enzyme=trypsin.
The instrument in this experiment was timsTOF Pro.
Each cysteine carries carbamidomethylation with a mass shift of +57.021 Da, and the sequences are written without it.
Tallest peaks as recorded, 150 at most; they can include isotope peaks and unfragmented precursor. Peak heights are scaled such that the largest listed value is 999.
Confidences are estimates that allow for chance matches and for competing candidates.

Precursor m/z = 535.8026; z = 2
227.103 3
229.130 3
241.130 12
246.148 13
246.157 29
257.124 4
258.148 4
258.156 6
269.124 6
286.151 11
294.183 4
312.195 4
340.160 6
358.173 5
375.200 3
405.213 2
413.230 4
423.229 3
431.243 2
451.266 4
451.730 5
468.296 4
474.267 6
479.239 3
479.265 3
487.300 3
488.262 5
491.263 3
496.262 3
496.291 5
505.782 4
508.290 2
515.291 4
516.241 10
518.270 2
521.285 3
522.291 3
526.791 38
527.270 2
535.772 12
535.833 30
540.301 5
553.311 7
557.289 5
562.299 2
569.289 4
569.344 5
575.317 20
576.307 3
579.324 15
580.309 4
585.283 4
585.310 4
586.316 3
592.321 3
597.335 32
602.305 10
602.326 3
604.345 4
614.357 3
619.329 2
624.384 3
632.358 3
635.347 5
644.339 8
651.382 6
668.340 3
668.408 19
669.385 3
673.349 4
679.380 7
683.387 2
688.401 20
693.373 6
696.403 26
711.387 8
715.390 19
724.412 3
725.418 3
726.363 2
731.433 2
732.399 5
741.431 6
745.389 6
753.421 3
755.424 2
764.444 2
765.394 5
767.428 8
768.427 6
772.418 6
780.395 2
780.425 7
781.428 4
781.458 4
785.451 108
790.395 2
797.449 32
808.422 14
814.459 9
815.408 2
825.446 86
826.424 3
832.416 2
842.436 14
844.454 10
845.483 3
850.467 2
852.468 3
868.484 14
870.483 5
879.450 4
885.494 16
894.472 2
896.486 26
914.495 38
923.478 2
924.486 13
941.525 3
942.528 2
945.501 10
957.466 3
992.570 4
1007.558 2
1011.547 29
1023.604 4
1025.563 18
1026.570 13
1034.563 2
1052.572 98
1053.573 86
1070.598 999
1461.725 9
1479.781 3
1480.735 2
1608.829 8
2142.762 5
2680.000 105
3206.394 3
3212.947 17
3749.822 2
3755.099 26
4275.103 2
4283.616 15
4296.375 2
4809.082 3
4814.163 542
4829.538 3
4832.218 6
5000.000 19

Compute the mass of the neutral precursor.
1069.591 Da, the result of (m/z minus 1.00728) times 2.

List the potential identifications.
REPLTVEAR (0.99)

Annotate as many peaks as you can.
1070.598 prec
785.451 y7
825.446 b7
914.495 y8
526.791 prec-H2O++
597.335 b5
797.449 a7
246.157 y2
696.403 b6
896.486 b8
575.317 y5
688.401 y6
668.408 a6
579.324 b5-H2O
868.484 a8
808.422 b7-NH3
286.151 b2
679.380 b6-NH3
269.124 b2-NH3
258.156 a2
474.267 y4
496.291 b4
569.344 a5
358.173 y3-NH3
413.230 b7++
879.450 b8-NH3
468.296 a4
580.309 b5-NH3
375.200 y3
229.130 y2-NH3
479.265 b4-NH3

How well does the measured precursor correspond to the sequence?
Calculation gives m/z 535.8013, hence an error of +2.5 ppm.

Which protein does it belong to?
Uncharacterized protein (EDS130_LOCUS3337, A0A813QQ19, Adineta ricciae), residues 436 to 444; the same sequence is also encoded elsewhere (other genes: 6).

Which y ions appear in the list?
y2, y3, y4, y5, y6, y7 and y8.

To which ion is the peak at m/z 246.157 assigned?
m/z 246.157 corresponds to y2, i.e. the last 2 residues (AR), charge 1+.